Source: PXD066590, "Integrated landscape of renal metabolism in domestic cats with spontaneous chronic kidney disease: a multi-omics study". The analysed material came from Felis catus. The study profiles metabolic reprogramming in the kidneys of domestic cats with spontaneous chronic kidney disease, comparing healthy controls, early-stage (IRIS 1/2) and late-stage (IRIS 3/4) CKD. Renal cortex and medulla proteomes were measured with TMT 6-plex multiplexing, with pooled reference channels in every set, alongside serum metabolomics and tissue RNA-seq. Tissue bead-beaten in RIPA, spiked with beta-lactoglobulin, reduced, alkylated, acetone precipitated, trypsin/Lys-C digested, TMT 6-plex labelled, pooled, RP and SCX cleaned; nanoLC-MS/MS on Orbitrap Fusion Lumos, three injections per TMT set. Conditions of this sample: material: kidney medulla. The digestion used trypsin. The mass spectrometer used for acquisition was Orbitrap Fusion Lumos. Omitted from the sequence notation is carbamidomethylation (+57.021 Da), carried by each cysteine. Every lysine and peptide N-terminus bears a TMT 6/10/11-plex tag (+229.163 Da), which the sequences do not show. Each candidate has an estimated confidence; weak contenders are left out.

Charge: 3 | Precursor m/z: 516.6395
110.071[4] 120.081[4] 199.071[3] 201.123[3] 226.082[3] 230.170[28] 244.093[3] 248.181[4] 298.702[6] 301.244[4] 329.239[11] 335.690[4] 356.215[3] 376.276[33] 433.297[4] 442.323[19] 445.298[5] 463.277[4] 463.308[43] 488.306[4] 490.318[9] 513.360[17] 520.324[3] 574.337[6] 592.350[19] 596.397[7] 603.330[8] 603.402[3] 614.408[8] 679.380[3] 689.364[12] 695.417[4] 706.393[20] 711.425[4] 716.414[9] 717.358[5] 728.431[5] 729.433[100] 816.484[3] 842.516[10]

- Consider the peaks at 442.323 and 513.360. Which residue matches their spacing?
  Observed difference: 71.037. Matching residue: alanine (A). Residue mass: 71.037.

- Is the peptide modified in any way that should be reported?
  No modifications to list.

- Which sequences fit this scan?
  VIATDINESK
Assignment confidence: confident

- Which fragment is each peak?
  {"729.433": "b5", "463.308": "y2", "376.276": "y1", "230.170": "intact tag", "706.393": "y4", "442.323": "b2", "592.350": "y3", "513.360": "b3", "689.364": "y4-NH3", "329.239": "b1", "842.516": "b6", "614.408": "b4", "596.397": "b4-H2O", "574.337": "y3-H2O", "445.298": "y2-H2O", "301.244": "a1", "711.425": "b5-H2O", "226.082": "int NE-H2O", "244.093": "int NE"}

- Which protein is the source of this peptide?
  Dehydrogenase/reductase SDR family member 6 (BDH2, A0ABI8A0G2), residues 34 to 43.

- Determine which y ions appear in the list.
  y1, y2, y3 and y4.

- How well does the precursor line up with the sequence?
  The calculated m/z comes out at 516.6397, for an error of -0.4 ppm.